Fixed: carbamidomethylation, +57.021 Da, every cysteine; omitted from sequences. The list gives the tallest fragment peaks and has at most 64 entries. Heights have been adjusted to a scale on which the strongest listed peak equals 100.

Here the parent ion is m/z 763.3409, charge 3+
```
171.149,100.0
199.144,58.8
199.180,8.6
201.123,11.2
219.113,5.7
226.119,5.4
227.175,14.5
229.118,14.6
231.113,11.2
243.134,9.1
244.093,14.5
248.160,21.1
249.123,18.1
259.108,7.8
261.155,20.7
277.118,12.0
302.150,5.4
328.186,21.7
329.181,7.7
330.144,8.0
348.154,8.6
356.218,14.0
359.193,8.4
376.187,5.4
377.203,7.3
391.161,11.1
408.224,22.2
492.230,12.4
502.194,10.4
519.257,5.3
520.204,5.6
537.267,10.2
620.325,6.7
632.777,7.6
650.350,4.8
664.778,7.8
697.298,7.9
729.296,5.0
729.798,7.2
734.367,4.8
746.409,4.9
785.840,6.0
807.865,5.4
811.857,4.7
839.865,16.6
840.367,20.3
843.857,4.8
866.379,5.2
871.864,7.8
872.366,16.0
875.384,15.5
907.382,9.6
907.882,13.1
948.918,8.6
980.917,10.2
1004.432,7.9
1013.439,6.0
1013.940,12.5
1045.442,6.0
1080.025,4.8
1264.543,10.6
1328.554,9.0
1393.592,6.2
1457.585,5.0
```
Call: VVEFAGDIEGM(+15.99)ENM(+15.99)NKDETK (99%)
PTMs: oxidation on M11 and oxidation on M14 | Calculated mass: 2286.9984 Da | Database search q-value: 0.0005 | Protein match: DivIVA domain-containing protein (Cthe_0361, A3DCC0) | Residues: 140-159 | Species: Acetivibrio thermocellus | Measured neutral mass: 2287.001 Da | Order taken from the database: G6-D7, G10-M14, T19-K20
Peak annotations: a2 at 171.149; b2 at 199.144; b3 at 328.186; y2 at 248.160; y15-CH4SO++ isotope at 840.367; EF-CO internal at 249.123; y15-CH4SO++ at 839.865; y15++ isotope at 872.366; y16-CH4SO++ at 875.384; VE internal at 229.118; EN internal at 244.093; y16++ isotope at 907.882; y18-CH4SO++ isotope at 1013.940; y4 at 492.230; EF internal at 277.118; VE-CO internal at 201.123; FAGD internal at 391.161; y11-CH4SO at 1264.543; y17++ at 980.917; y16++ at 907.382; IE internal at 243.134; y11 at 1328.554; y17-CH4SO++ at 948.918; EFA internal at 348.154; y3-H2O at 359.193; EFA-H2O internal at 330.144; y18+++ at 697.298; y15++ at 871.864; EF-H2O internal at 259.108; y11++ at 664.778; y11-CH4SO++ at 632.777; y3 at 377.203; y12++ isotope at 729.798; y5 at 620.325; y12-CH4SO at 1393.592; y13++ at 785.840; y18++ at 1045.442; y18-CH4SO++ at 1013.439; FA internal at 219.113; VEF internal at 376.187; y5-NH3++ at 302.150; y12++ at 729.296; y12 at 1457.585; y6 at 734.367

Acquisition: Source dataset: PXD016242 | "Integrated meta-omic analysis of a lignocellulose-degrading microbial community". Conditions of this sample: organism: SEM1b microbial consortium (Ruminiclostridium thermocellum, Coprothermobacter proteolyticus, Methanothermobacter thermautotrophicus and others); material: cells from culture; medium: spruce cellulose medium; time: 13 h. Cleaved with trypsin. Fragmentation was carried out by HCD, with Q Exactive as the instrument.